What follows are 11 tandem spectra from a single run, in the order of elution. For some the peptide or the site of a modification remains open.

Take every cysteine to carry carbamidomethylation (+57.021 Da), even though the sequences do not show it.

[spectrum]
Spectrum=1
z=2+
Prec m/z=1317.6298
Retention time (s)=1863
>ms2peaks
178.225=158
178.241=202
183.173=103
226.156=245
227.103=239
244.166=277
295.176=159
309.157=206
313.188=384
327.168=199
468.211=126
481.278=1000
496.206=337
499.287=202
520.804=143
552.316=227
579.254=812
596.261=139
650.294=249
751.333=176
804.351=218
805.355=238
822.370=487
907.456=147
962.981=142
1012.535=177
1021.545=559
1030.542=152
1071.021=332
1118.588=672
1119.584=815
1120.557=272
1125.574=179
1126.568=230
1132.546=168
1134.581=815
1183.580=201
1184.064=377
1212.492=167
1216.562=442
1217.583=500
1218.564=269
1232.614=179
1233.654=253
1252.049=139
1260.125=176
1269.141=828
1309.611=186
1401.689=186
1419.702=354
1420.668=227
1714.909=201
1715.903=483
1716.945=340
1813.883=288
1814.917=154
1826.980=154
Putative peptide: GPDPEPTQPGTVKNPPEAATAPAS[Phospho]PK (prob. 90%)
PTMs: phosphorylation on S24
Molecular formula: C111H177N30O42P
Monoisotopic mass: 2633.2374 Da
Intensity explained: 48%
Neutral mass: 2633.245 Da
Ions assigned:
244.166	y2
579.254	y5
650.294	y6
751.333	y7
1216.562	y12
496.206	b5
822.370	b8
226.156	y2-H2O
313.188	y3-H3PO4
481.278	y5-H3PO4
552.316	y6-H3PO4
805.355	y8-NH3
1021.545	y11-H3PO4
1118.588	y12-H3PO4
1232.614	y13-H3PO4
1714.909	y18-H3PO4
804.351	b8-H2O
1401.689	b14-NH3
468.211	a5
309.157	int(NPP)
327.168	int(PTQ)
1119.584	y12-H3PO4 M+1

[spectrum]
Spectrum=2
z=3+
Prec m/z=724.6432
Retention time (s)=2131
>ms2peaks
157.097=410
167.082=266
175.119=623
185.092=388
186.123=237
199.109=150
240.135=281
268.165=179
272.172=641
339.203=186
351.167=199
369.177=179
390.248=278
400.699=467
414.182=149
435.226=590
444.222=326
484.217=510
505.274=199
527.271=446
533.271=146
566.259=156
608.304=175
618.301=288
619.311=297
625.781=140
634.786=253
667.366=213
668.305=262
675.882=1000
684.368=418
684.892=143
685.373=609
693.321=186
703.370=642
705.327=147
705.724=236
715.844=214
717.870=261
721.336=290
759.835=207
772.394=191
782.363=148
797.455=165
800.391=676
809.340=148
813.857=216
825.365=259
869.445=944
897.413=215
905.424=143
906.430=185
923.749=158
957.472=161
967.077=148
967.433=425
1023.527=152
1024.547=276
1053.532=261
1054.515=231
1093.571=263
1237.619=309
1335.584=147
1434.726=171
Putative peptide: MGPSSS[Phospho]PIPSPSPS[Phospho]PTDSKR (prob. 40%) / MGPS[Phospho]SSPIPSPSPS[Phospho]PTDSKR (prob. 20%) / MGPSS[Phospho]SPIPSPSPS[Phospho]PTDSKR (prob. 20%)
The doubt is over which residue is modified.
Neutral mass: 2170.908 Da
Ions assigned under the best match:
175.119	y1
390.248	y3
505.274	y4
703.370	y6
967.433	y8
484.217	y8 2+
1335.584	y12
668.305	y12 2+
685.373	y6-H2O
772.394	y7-H3PO4
869.445	y8-H3PO4
435.226	y8-H3PO4 2+
1053.532	y10-H3PO4
527.271	y10-H3PO4 2+
1237.619	y12-H3PO4
619.311	y12-H3PO4 2+
715.844	y13-H2O 2+
369.177	int(PSPS)

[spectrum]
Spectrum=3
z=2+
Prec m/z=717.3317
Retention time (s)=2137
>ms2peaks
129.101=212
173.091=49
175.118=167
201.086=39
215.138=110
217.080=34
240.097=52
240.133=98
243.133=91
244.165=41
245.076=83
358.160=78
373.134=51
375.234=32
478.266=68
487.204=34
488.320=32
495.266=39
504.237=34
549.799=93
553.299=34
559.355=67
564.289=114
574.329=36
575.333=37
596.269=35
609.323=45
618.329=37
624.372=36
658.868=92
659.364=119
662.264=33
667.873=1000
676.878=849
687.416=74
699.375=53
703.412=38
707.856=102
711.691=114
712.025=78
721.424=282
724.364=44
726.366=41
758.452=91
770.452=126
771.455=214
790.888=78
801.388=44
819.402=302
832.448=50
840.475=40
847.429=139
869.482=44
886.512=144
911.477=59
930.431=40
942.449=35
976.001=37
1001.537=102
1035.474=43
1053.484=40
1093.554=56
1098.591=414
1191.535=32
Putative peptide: LEDEQPPTLS[Phospho]PK (prob. 90%) / LEDEQPPT[Phospho]LSPK (prob. 10%)
The doubt is over which residue is modified.
PTMs: phosphorylation on S10
Molecular formula: C59H97N14O25P
Monoisotopic mass: 1432.6487 Da
Intensity explained: 20%
Neutral mass: 1432.649 Da
Ions assigned under the best match:
244.165	y2
819.402	y7
1191.535	y10
596.269	y10 2+
243.133	b2
358.160	b3
487.204	b4
129.101	y1-H2O
624.372	y6-H3PO4
721.424	y7-H3PO4
801.388	y7-H2O
930.431	y8-NH3
1093.554	y10-H3PO4
215.138	a2
Likely co-fragmented peptide: EAEKLESEHPDQAQAILSR (3+, m/z 717.70): y1 175.118, b2 201.086, y3 375.234, y4 488.320, y5 559.355, y6 687.416, y7 758.452, y8 886.512, y9 1001.537, b9 1053.484, y10 1098.591

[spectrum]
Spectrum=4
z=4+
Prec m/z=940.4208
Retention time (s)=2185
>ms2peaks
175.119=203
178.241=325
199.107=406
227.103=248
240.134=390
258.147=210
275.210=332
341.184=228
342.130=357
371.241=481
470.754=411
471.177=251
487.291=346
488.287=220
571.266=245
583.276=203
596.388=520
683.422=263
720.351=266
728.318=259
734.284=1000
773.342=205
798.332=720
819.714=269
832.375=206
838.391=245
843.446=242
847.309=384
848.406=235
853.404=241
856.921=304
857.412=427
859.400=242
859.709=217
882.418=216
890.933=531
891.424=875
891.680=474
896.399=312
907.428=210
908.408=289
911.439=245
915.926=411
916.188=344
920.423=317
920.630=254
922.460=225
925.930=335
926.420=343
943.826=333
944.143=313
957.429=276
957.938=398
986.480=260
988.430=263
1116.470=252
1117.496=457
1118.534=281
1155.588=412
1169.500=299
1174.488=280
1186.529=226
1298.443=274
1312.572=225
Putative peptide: [Acetyl]-ANENHGS[Phospho]PREGASLLSHS[Phospho]PGTSSQSQPCSPKPVR (prob. 60%) / [Acetyl]-ANENHGS[Phospho]PREGAS[Phospho]LLSHSPGTSSQSQPCSPKPVR (prob. 5%) / [Acetyl]-ANENHGS[Phospho]PREGASLLS[Phospho]HSPGTSSQSQPCSPKPVR (prob. 5%) / [Acetyl]-ANENHGS[Phospho]PREGASLLSHSPGTSS[Phospho]QSQPCSPKPVR (prob. 5%)
The doubt is over which residue is modified.
Neutral mass: 3757.654 Da
Ions assigned under the best match:
175.119	y1
371.241	y3
596.388	y5
683.422	y6
843.446	y7
470.754	y8 2+
1155.588	y10
856.921	y16 2+
471.177	b4
720.351	y13-H2O 2+
848.406	y16-NH3 2+
734.284	b7-H3PO4
1116.470	b10-H3PO4
891.424	b17-H3PO4 2+
915.926	prec-H3PO4 4+

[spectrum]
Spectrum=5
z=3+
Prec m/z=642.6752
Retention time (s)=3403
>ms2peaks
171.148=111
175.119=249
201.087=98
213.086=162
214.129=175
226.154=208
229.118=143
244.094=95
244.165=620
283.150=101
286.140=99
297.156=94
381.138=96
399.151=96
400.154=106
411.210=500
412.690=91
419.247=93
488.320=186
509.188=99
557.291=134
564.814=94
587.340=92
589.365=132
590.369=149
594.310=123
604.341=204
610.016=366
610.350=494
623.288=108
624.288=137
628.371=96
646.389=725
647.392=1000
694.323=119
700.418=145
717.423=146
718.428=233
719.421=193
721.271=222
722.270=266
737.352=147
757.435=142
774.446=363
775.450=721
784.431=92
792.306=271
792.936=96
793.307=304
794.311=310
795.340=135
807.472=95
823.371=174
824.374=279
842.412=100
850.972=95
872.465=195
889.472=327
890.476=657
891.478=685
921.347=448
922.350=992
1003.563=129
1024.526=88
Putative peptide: KPAQTLVS[Phospho]PSHLLTEPK (prob. 55%) / KPAQTLVSPS[Phospho]HLLTEPK (prob. 20%) / KPAQT[Phospho]LVSPSHLLTEPK (prob. 15%)
The doubt is over which residue is modified.
Neutral mass: 1925.004 Da
Ions assigned under the best match:
244.165	y2
587.340	y5
700.418	y6
419.247	y7 2+
226.154	b2
229.118	y4-NH3 2+
1003.563	y9-H2O
842.412	y15-NH3 2+
807.472	b8-H3PO4
564.814	b11-H3PO4 2+
792.936	b15-H3PO4 2+
610.016	prec-H3PO4 3+
610.350	prec-H3PO4 3+ M+1

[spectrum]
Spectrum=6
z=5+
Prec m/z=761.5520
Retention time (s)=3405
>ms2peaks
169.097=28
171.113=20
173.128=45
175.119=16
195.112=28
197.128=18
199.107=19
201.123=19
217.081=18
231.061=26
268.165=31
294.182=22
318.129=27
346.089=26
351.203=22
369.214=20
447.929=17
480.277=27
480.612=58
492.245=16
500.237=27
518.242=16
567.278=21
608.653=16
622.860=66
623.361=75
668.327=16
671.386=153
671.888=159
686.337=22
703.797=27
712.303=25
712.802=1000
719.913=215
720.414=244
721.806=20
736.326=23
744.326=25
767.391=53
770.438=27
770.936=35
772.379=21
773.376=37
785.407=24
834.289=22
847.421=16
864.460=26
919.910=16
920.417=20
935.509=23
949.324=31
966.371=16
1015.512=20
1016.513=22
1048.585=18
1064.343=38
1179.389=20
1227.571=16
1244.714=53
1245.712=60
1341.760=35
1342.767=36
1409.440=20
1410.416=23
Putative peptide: TVSETPAVPPVS[Phospho]EDEDDDDDATPPPVIAPRPEHTK (prob. 85%)
PTMs: phosphorylation on S12
Molecular formula: C159H248N41O65P
Monoisotopic mass: 3802.7099 Da
Intensity explained: 48%
Neutral mass: 3802.724 Da
Ions assigned:
864.460	y7
935.509	y8
1048.585	y9
1244.714	y11
622.860	y11 2+
1341.760	y12
671.386	y12 2+
447.929	y12 3+
719.913	y13 2+
480.277	y13 3+
770.438	y14 2+
201.123	b2
518.242	b5
686.337	b7
785.407	b8
500.237	b5-H2O
668.327	b7-H2O
767.391	b8-H2O
1227.571	b12-H2O
173.128	a2
268.165	int(PAV)
294.182	int(VPP)
318.129	int(SET)
346.089	int(DDD)
369.214	int(TPAV)
623.361	y11 2+ M+1
671.888	y12 2+ M+1
720.414	y13 2+ M+1
770.936	y14 2+ M+1
1245.712	y11 M+1
1342.767	y12 M+1

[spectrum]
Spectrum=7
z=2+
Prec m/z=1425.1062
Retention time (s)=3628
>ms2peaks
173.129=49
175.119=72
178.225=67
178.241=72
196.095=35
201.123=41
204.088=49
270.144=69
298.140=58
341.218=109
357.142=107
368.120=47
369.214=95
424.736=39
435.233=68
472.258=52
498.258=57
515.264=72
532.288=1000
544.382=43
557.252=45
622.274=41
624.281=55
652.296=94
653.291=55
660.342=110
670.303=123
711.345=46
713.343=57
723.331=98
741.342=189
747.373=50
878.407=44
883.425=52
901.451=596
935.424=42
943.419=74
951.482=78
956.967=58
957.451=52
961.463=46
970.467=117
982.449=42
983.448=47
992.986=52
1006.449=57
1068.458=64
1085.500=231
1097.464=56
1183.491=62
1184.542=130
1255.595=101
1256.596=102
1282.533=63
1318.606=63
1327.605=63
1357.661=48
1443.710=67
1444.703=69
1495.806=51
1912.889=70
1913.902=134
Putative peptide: TVS[Phospho]VEGDAPGSDLSTAVDS[Phospho]PGSQPPYR (prob. 90%) / T[Phospho]VSVEGDAPGSDLSTAVDS[Phospho]PGSQPPYR (prob. 5%)
The doubt is over which residue is modified.
PTMs: phosphorylation on S3 and phosphorylation on S19
Molecular formula: C113H179N31O51P2
Monoisotopic mass: 2848.1841 Da
Intensity explained: 70%
Neutral mass: 2848.198 Da
Ions assigned under the best match:
175.119	y1
435.233	y3
532.288	y4
660.342	y5
747.373	y6
901.451	y8
1068.458	y9
1183.491	y10
1282.533	y11
201.123	b2
368.120	b3
515.264	y4-NH3
883.425	y8-H2O
970.467	y9-H3PO4
1085.500	y10-H3PO4
1255.595	y12-H3PO4
1443.710	y14-H3PO4
1912.889	y19-H3PO4
956.967	y19-H3PO4 2+
270.144	b3-H3PO4
369.214	b4-H3PO4
498.258	b5-H3PO4
670.303	b7-H3PO4
741.342	b8-H3PO4
982.449	b11-H3PO4
1097.464	b12-H3PO4
173.129	a2
357.142	int(PGSD)
557.252	int(PGSDLS)
983.448	b11-H3PO4 M+1
1256.596	y12-H3PO4 M+1
1444.703	y14-H3PO4 M+1
1913.902	y19-H3PO4 M+1

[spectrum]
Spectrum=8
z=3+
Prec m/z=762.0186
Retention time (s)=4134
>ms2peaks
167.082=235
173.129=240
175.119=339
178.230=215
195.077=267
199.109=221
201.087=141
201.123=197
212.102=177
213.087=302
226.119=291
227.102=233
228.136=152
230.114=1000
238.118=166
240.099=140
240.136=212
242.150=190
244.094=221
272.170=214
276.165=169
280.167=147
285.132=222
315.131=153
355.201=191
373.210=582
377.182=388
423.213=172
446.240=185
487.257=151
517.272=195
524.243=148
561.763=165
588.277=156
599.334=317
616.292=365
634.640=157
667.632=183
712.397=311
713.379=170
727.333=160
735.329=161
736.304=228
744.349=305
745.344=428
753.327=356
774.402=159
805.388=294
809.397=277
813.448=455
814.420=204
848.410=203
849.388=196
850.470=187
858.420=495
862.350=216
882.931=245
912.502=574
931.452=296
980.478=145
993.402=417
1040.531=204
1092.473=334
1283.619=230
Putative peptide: TQFLSPTQNES[Phospho]LLEENPEK (prob. 95%)
PTMs: phosphorylation on S11
Molecular formula: C95H151N24O39P
Monoisotopic mass: 2283.0308 Da
Intensity explained: 30%
Neutral mass: 2283.034 Da
Ions assigned:
373.210	y3
487.257	y4
616.292	y5
745.344	y6
858.420	y7
230.114	b2
377.182	b3
355.201	y3-H2O
727.333	y6-H2O
1040.531	y9-H3PO4
1283.619	y11-H3PO4
805.388	y14-H3PO4 2+
212.102	b2-H2O
213.087	b2-NH3
Likely co-fragmented peptide: QFYDQALQQAVMDDDANNAK (3+, m/z 762.35): y4 446.240, y5 517.272, b6 753.327, y8 862.350, y9 993.402

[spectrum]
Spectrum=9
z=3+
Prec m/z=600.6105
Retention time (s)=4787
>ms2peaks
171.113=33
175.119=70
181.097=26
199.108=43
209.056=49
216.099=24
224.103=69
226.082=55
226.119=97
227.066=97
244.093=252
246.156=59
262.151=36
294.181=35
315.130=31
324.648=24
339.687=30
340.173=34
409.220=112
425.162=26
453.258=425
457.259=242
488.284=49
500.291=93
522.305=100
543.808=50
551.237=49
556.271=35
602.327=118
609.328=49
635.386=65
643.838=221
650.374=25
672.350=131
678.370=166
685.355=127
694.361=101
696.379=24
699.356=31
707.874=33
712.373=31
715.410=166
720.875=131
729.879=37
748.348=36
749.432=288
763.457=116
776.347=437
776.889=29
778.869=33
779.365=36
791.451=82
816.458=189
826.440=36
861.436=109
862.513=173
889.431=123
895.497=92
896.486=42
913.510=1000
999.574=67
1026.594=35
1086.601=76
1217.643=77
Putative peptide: DQATS[Phospho]MSHINLLFSR (prob. 95%) / DQAT[Phospho]SMSHINLLFSR (prob. 5%)
The doubt is over which residue is modified.
PTMs: phosphorylation on S5
Molecular formula: C73H119N22O27PS
Monoisotopic mass: 1798.8073 Da
Intensity explained: 32%
Neutral mass: 1798.810 Da
Ions assigned under the best match:
175.119	y1
262.151	y2
409.220	y3
522.305	y4
635.386	y5
749.432	y6
862.513	y7
999.574	y8
500.291	y8 2+
1086.601	y9
543.808	y9 2+
1217.643	y10
609.328	y10 2+
778.869	y13 2+
244.093	b2
315.130	b3
643.838	y11-H3PO4 2+
694.361	y12-H3PO4 2+
729.879	y13-H3PO4 2+
226.082	b2-H2O
227.066	b2-NH3
216.099	a2
488.284	int(NLLF)
779.365	y13 2+ M+1

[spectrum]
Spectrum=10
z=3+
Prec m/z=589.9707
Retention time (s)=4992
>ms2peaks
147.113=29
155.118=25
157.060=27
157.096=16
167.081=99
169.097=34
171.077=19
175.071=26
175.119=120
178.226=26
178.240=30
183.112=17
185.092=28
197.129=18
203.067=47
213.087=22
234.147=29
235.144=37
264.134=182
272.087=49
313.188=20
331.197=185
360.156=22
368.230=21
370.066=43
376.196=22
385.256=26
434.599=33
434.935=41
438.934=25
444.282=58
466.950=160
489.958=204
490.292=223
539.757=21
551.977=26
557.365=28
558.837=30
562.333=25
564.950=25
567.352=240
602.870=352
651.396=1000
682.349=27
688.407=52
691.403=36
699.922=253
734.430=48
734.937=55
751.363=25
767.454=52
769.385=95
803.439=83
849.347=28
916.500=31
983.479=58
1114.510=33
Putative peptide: SDS[Phospho]PPAPLRPWVPLR (prob. 99%)
PTMs: phosphorylation on S3
Molecular formula: C78H123N22O23P
Monoisotopic mass: 1766.8869 Da
Intensity explained: 56%
Neutral mass: 1766.890 Da
Ions assigned:
175.119	y1
385.256	y3
767.454	y6
567.352	y9 2+
602.870	y10 2+
651.396	y11 2+
699.922	y12 2+
466.950	y12 3+
203.067	b2
370.066	b3
368.230	y3-NH3
558.837	y9-NH3 2+
734.430	y13-H3PO4 2+
272.087	b3-H3PO4
175.071	a2
169.097	int(PA)
197.129	int(VP)
734.937	y13-H3PO4 2+ M+1

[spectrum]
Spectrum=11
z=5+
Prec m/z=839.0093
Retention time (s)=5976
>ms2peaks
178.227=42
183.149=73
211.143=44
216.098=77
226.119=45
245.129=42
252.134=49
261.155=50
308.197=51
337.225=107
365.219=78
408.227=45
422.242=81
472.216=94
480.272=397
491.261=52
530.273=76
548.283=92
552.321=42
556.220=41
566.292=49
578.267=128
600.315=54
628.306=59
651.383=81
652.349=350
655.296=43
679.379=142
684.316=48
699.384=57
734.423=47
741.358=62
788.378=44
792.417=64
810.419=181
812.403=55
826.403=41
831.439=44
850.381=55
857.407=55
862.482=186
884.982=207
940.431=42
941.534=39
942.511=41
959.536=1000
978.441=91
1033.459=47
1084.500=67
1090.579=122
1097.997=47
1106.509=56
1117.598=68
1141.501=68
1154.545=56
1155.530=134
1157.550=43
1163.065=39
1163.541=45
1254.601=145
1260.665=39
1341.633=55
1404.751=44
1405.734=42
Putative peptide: SQQQKPEEEAVSSSQS[Phospho]PTATEIPGPLGSGLMPPLPFFNK (prob. 55%) / SQQQKPEEEAVSSS[Phospho]QSPTATEIPGPLGSGLMPPLPFFNK (prob. 15%) / SQQQKPEEEAVSS[Phospho]SQSPTATEIPGPLGSGLMPPLPFFNK (prob. 10%)
The doubt is over which residue is modified.
Neutral mass: 4190.010 Da
Ions assigned under the best match:
261.155	y2
408.227	y3
652.349	y5
862.482	y7
959.536	y8
480.272	y8 2+
1090.579	y9
1260.665	y11
1404.751	y13
884.982	y17 2+
941.534	y18 2+
216.098	b2
472.216	b4
600.315	b5
826.403	b7
1084.500	b9
1155.530	b10
578.267	b10 2+
1254.601	b11
1341.633	b12
942.511	y8-NH3
1106.509	b21-H3PO4 2+
1163.065	b22-H3PO4 2+
183.149	int(IP-CO)
211.143	int(IP)
245.129	int(PF)
252.134	int(PGP)
308.197	int(PPL)
365.219	int(IPGP)
422.242	int(PGPLG)
552.321	int(PPLPF)
655.296	int(PEEEAV)
699.384	int(PPLPFF)

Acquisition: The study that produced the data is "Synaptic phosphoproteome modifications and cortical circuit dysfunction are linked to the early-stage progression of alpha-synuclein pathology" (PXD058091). The sample derives from Mus musculus. Conditions of this sample: strain: C57; material: sensorimotor cortex homogenate; treatment: monomeric alpha-synuclein (control); time: 3 months post-injection; extract: phosphopeptide enrichment (PolyMAC). Digestion protease: trypsin. Spectra from Orbitrap Fusion Lumos, fragmentation method HCD.